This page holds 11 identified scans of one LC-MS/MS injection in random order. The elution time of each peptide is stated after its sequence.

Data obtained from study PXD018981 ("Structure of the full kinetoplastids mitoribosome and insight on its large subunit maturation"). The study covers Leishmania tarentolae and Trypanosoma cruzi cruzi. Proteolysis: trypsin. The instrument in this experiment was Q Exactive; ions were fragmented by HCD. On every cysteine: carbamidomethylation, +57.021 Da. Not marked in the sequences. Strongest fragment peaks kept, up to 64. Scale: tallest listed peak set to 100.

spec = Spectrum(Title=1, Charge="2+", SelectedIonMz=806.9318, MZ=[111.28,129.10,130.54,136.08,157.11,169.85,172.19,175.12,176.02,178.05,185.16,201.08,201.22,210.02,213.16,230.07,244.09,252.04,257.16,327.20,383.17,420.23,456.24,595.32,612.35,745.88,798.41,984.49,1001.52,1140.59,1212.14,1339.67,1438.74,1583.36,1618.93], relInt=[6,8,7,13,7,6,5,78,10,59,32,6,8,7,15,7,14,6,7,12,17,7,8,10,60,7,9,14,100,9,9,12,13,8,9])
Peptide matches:
  VLNERPPQNQYVR - 0.99
Annotation: 1001.52 y8, 175.12 y1, 612.35 b5, 185.16 a2, 213.16 b2, 984.49 y8-NH3, 244.09 int. NE, 136.08 immonium Y, 1438.74 b12, 1339.67 b11, 327.20 b3, 595.32 b5-NH3, 798.41 precursor-NH3^2+, 1140.59 y9-NH3, 456.24 b4, 157.11 y1-H2O, 257.16 y2-NH3, 420.23 y3-NH3
RT (min): 58.5

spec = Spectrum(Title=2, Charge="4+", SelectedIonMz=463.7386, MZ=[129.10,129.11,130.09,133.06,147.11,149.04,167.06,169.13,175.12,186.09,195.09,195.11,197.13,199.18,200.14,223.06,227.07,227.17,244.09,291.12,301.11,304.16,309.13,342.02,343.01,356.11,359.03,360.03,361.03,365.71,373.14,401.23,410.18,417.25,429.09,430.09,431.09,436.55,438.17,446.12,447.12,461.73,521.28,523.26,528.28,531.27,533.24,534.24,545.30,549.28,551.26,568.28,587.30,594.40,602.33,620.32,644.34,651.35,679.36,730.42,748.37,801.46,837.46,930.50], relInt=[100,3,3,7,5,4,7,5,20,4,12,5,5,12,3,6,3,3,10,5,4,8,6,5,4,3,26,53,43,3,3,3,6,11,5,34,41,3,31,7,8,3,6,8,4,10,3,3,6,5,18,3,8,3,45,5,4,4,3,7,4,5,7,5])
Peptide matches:
  HGNELKDQEAKGQLER - 0.99
Annotation: 602.33 y5, 438.17 b4, 175.12 y1, 551.26 b5, 195.09 b2, 417.25 y3, 587.30 y10^2+, 523.26 a5, 304.16 y2, 730.42 y6, 545.30 y4, 309.13 b3, 521.28 y9-NH3^2+, 410.18 a4, 930.50 y8, 291.12 b3-H2O, 801.46 y7, 301.11 int. GNE, 528.28 y4-NH3, 651.35 y11^2+, 129.11 immonium R, 533.24 b5-H2O, 401.23 y7^2+, 679.36 b6, 534.24 b5-NH3, 461.73 b8^2+, 365.71 y6^2+, 373.14 int. DQE, 436.55 b12^3+
Probable co-eluting peptide: ARYSAAQLNNQR [z=3] - 531.27 y4, 549.28 b5, 620.32 b6, 644.34 y5, 748.37 b7
RT (min): 40.0

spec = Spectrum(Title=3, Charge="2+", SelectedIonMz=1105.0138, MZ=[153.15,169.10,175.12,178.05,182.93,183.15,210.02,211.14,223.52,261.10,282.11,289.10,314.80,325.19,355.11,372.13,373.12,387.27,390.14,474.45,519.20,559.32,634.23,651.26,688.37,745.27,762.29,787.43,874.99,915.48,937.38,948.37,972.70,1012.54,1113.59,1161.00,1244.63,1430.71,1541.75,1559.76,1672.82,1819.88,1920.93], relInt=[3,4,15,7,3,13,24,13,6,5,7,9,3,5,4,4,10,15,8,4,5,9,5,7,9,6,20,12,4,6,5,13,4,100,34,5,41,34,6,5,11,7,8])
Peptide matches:
  QCTFNQWMTPGAVEGDVLR - 0.99
Annotation: 1012.54 y10, 1244.63 y12, 1430.71 y13, 1113.59 y11, 762.29 b6-NH3, 175.12 y1, 387.27 y3, 948.37 b7-NH3, 787.43 y7, 1672.82 y15, 373.12 b3-NH3, 559.32 y5, 289.10 b2, 688.37 y6, 390.14 b3, 1920.93 y17, 651.26 b5, 1819.88 y16, 1541.75 y14-NH3, 915.48 y9, 261.10 a2, 634.23 b5-NH3, 519.20 b4-H2O, 325.19 int. PGAV, 372.13 b3-H2O
RT (min): 132.9

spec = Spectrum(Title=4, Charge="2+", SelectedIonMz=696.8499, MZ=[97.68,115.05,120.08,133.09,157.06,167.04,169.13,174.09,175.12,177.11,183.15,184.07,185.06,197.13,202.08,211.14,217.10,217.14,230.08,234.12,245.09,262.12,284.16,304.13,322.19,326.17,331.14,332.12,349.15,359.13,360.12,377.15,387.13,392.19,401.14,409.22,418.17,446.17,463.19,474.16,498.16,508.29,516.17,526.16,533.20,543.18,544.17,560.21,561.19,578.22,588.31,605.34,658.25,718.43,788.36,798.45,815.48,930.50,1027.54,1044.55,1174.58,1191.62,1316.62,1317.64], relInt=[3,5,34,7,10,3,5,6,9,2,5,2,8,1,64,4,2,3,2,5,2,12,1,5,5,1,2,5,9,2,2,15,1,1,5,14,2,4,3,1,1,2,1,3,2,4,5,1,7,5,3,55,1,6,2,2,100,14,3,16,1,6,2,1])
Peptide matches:
  SNFNDPLPVSFR - 0.99
Annotation: 815.48 y7, 202.08 b2, 605.34 y5, 120.08 immonium F, 1044.55 y9, 377.15 int. FND, 409.22 y3, 930.50 y8, 262.12 int. NF, 349.15 b3, 175.12 y1, 185.06 b2-NH3, 561.19 b5-NH3, 718.43 y6, 1191.62 y10, 174.09 a2, 183.15 int. PL-CO, 234.12 int. NF-CO, 169.13 int. PV-CO, 332.12 b3-NH3, 578.22 b5, 322.19 y2, 446.17 b4-NH3, 211.14 int. PL, 588.31 y5-NH3, 463.19 b4, 230.08 int. ND, 508.29 y4, 798.45 y7-NH3, 184.07 b2-H2O, 331.14 b3-H2O, 788.36 b7, 284.16 int. PVS, 560.21 b5-H2O, 1174.58 y10-NH3, 197.13 int. PV, 392.19 y3-NH3, 326.17 int. DPL, 658.25 b6-NH3
RT (min): 115.9

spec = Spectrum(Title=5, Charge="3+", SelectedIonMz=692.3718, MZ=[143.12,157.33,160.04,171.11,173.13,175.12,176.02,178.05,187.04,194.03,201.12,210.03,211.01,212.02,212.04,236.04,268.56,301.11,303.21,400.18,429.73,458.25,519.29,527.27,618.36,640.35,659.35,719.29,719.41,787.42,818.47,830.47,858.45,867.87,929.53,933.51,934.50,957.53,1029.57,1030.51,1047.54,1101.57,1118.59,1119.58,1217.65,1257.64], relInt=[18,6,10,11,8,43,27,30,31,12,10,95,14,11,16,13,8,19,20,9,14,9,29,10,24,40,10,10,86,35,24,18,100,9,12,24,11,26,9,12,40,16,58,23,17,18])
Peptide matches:
  ARQGNLFAVANDVTVSEKR - 0.99
Annotation: 858.45 b8, 719.41 y6, 1118.59 y10, 175.12 y1, 1047.54 y9, 640.35 b6, 787.42 b7, 519.29 y4, 957.53 b9, 933.51 y8, 618.36 y5, 818.47 y7, 303.21 y2, 301.11 int. AND, 143.12 int. AV-CO, 830.47 a8, 1257.64 b12, 1217.65 y11, 1101.57 y10-NH3, 429.73 b8^2+, 929.53 a9, 1030.51 y9-NH3, 171.11 int. AV, 201.12 int. VT, 527.27 b5, 400.18 int. VAND, 458.25 y8-H2O^2+, 173.13 int. VT-CO
RT (min): 88.7

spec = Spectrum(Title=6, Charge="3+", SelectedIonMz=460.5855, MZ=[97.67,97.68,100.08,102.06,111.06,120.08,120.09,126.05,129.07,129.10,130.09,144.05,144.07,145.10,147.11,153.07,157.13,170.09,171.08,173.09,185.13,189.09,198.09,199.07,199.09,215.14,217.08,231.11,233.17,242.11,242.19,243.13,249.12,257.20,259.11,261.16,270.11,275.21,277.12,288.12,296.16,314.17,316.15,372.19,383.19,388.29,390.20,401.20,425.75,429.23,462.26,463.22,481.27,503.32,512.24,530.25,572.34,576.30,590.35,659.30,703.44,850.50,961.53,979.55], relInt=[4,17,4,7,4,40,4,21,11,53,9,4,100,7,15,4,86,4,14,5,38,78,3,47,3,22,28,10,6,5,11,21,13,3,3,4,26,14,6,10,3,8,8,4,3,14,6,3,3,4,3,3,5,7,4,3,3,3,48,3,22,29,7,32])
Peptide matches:
  DTAIEFLSDLKK - 0.99
Annotation: 157.13 int. AI-CO, 189.09 a2, 129.10 y1-H2O, 590.35 y5, 199.07 b2-H2O, 120.08 immonium F, 185.13 int. AI, 979.55 y8, 850.50 y7, 217.08 b2, 270.11 b3-H2O, 703.44 y6, 215.14 int. IE-CO, 243.13 int. IE, 147.11 y1, 388.29 y3, 275.21 y2, 249.12 int. EF-CO, 242.19 int. LK, 288.12 b3, 130.09 y1-NH3, 316.15 int. LSD, 314.17 int. AIE, 145.10 int. TA-CO, 102.06 immonium E, 503.32 y4, 277.12 int. EF, 390.20 int. IEF, 233.17 int. FL-CO, 481.27 y8-H2O^2+, 173.09 int. TA, 372.19 int. IEF-H2O, 261.16 int. FL, 512.24 b5-H2O, 429.23 int. LSDL, 572.34 y5-H2O, 659.30 b6-H2O, 257.20 y2-H2O, 259.11 int. EF-H2O, 463.22 int. FLSD, 383.19 b4-H2O, 425.75 y7^2+, 530.25 b5
RT (min): 121.3

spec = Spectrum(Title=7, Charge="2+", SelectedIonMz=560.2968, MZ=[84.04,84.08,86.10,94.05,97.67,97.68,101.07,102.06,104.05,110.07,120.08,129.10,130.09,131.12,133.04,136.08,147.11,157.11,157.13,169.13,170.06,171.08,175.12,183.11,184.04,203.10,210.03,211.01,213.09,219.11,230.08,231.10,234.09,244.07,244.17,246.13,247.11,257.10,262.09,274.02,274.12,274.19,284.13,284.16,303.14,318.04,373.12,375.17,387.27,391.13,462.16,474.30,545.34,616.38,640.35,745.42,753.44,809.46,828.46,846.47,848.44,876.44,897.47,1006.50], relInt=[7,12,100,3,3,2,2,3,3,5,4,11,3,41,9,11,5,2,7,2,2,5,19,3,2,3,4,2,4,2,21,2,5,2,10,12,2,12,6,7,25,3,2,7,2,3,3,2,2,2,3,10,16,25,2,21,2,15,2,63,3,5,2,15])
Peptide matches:
  ICTEAASIVR - 0.99
Annotation: 86.10 immonium L/I, 846.47 y8, 274.12 b2, 616.38 y6, 745.42 y7, 175.12 y1, 545.34 y5, 1006.50 y9, 246.13 a2, 474.30 y4, 133.04 immonium C(cam), 84.04 immonium E-H2O, 262.09 int. CT, 234.09 int. CT-CO, 213.09 int. TE-H2O, 373.12 int. CTE-H2O, 274.19 y2, 102.06 immonium E, 203.10 int. TE-CO, 462.16 int. CTEA, 387.27 y3, 391.13 int. CTE, 231.10 int. TE, 828.46 y8-H2O, 157.11 y1-H2O, 375.17 b3, 244.07 int. CT-H2O
RT (min): 64.3

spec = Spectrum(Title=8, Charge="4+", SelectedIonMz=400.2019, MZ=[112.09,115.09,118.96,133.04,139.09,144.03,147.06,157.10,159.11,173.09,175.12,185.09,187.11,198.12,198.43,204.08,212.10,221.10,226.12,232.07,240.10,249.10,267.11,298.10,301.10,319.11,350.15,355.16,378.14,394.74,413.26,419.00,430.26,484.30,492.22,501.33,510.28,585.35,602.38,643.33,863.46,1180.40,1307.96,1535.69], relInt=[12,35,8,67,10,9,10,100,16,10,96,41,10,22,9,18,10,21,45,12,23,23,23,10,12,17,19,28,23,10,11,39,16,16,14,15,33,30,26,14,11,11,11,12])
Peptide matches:
  SPQEHCASVTAVRR - 0.99
Annotation: 157.10 a2, 175.12 y1, 133.04 immonium C(cam), 226.12 int. PQ, 185.09 b2, 510.28 y9^2+, 585.35 y5-NH3, 355.16 int. PQE, 602.38 y5, 267.11 int. EH, 249.10 int. EH-H2O, 198.12 int. PQ-CO, 204.08 int. CA-CO, 319.11 int. CAS, 430.26 y8^2+, 159.11 int. SV-CO, 484.30 y4-NH3, 501.33 y4, 643.33 y11^2+, 492.22 int. PQEH, 232.07 int. CA, 112.09 immonium R-NH3, 301.10 int. CAS-H2O, 413.26 y3-NH3, 187.11 int. SV, 298.10 int. HC, 173.09 int. TA, 394.74 y7^2+
RT (min): 29.8

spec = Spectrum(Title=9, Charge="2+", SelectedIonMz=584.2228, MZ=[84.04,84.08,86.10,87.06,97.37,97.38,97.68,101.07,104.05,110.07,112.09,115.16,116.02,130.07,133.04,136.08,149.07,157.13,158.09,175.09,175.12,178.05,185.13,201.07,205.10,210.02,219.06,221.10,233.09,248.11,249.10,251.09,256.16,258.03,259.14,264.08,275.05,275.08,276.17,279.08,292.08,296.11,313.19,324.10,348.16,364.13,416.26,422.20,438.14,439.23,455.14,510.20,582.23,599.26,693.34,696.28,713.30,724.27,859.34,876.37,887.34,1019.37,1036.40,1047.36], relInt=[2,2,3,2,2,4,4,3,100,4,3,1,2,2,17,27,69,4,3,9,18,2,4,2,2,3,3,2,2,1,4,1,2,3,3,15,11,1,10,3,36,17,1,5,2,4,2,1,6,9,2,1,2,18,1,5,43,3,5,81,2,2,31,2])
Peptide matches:
  MCYNCYTR - 0.99
Annotation: 104.05 immonium M, 876.37 y6, 713.30 y5, 292.08 b2, 1036.40 y7, 136.08 immonium Y, 175.12 y1, 599.26 y4, 296.11 int. CY-CO, 133.04 immonium C(cam), 264.08 a2, 276.17 y2, 439.23 y3, 438.14 int. CYN, 859.34 y6-NH3, 324.10 int. CY, 696.28 y5-NH3, 259.14 y2-NH3, 112.09 immonium R-NH3, 158.09 y1-NH3, 87.06 immonium N, 455.14 b3, 1019.37 y7-NH3, 582.23 y4-NH3, 422.20 y3-NH3, 275.08 int. NC
RT (min): 57.7

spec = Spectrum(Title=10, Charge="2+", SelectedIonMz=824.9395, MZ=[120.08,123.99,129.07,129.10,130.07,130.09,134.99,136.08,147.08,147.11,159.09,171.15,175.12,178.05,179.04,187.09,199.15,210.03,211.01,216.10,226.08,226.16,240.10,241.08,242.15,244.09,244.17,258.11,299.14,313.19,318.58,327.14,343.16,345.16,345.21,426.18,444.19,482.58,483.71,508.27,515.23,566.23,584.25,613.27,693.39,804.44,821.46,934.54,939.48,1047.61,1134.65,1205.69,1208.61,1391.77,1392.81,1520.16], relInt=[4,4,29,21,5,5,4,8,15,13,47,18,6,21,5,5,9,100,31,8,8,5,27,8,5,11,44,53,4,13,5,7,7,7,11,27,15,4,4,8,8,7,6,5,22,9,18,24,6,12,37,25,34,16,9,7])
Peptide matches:
  EQWASLIQGKYTPK - 0.99
Annotation: 258.11 b2, 159.09 immonium W, 244.17 y2, 1134.65 y10, 426.18 b3-H2O, 240.10 b2-H2O, 1205.69 y11, 934.54 y8, 693.39 y6, 129.10 y1-H2O, 821.46 y7, 1391.77 y12, 444.19 b3, 147.11 y1, 1047.61 y9, 345.21 y3, 136.08 immonium Y, 515.23 b4, 241.08 b2-NH3, 508.27 y4, 345.16 int. WAS, 584.25 b5-H2O, 130.09 y1-NH3, 242.15 int. IQ, 226.16 y2-H2O
RT (min): 104.1

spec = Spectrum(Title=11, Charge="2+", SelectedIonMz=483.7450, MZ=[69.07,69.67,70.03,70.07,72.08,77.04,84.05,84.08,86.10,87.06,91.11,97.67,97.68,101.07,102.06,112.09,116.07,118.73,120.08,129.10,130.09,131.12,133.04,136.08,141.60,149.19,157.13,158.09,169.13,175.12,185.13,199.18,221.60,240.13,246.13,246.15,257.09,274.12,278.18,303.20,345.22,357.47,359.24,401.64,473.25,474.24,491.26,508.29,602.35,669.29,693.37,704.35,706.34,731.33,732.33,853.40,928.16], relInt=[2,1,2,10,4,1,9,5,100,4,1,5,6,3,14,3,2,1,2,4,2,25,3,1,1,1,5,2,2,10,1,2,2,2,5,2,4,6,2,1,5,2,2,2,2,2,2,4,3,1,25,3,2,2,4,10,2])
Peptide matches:
  LCGQYGLR - 0.99
Annotation: 86.10 immonium L/I, 693.37 y6, 175.12 y1, 853.40 y7, 84.05 immonium Q-NH3, 274.12 b2, 246.13 a2, 345.22 y3, 508.29 y4, 101.07 immonium Q, 112.09 immonium R-NH3, 133.04 immonium C(cam), 158.09 y1-NH3, 491.26 y4-NH3, 136.08 immonium Y
RT (min): 56.7